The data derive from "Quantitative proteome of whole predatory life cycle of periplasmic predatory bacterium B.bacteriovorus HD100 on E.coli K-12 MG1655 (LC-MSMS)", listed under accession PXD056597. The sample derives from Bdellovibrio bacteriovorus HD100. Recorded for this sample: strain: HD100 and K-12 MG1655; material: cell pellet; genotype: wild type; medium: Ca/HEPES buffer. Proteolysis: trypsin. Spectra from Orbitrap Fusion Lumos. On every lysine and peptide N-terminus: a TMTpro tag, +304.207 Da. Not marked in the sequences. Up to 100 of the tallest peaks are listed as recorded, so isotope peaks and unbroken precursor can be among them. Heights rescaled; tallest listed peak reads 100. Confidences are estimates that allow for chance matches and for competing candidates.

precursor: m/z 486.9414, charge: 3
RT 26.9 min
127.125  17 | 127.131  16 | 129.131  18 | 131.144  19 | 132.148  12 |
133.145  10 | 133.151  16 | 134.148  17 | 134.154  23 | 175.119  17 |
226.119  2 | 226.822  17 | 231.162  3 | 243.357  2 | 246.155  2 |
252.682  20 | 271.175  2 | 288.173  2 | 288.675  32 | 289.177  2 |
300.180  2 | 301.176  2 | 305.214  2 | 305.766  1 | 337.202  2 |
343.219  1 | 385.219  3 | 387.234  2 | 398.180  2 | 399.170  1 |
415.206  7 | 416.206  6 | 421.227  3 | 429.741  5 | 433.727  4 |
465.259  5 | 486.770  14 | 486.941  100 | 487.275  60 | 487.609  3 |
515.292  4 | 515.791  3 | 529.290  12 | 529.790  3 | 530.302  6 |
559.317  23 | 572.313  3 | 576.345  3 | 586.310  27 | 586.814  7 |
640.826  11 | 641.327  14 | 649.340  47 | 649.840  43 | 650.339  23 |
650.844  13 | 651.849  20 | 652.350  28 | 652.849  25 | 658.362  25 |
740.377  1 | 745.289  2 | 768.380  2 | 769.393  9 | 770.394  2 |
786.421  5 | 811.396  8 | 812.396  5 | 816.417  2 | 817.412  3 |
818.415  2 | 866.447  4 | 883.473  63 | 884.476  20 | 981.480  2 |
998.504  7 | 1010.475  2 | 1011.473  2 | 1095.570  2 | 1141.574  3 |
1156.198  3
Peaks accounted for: reporter (127.125), reporter (127.131), reporter (129.131), reporter (131.144), reporter (132.148), reporter (133.145), reporter (133.151), reporter (134.148), reporter (134.154), y1 (175.119), internal-PQ (226.119), b1²⁺ (231.162), y2-NH3 (271.175), b2²⁺ (288.675), b2²⁺ iso1 (289.177), y5²⁺ (301.176), cleaved tag (305.214), b3²⁺ (337.202), y3-NH3 (385.219), b5-NH3²⁺ (421.227), b5²⁺ (429.741), y8-NH3²⁺ (433.727), b6²⁺ (465.259), p³⁺ (486.941), p³⁺ iso1 (487.275), p³⁺ iso2 (487.609), b7²⁺ (529.290), b7²⁺ iso1 (529.790), y4 (530.302), b2-NH3 (559.317), b2 (576.345), b8²⁺ (586.310), b8²⁺ iso1 (586.814), y6 (658.362), y7-NH3 (769.393), y7-NH3 iso1 (770.394), y7 (786.421), y8-NH3 (866.447), y8 (883.473), y8 iso1 (884.476), y9-NH3 (981.480), y9 (998.504)
Candidates:
* RDPQGAQNLR | firm
Formula: C54[13C]7H104N20[15N]2O19 | Matched intensity: 64% | Bond coverage: 9 of 9 | Protein: TsaA-like domain-containing protein (Bd2256, Q6MKX1) | Protein positions: 180-189 | Protein's organism: Bdellovibrio bacteriovorus | Neutral mass: 1457.802 Da | Order taken from the database: none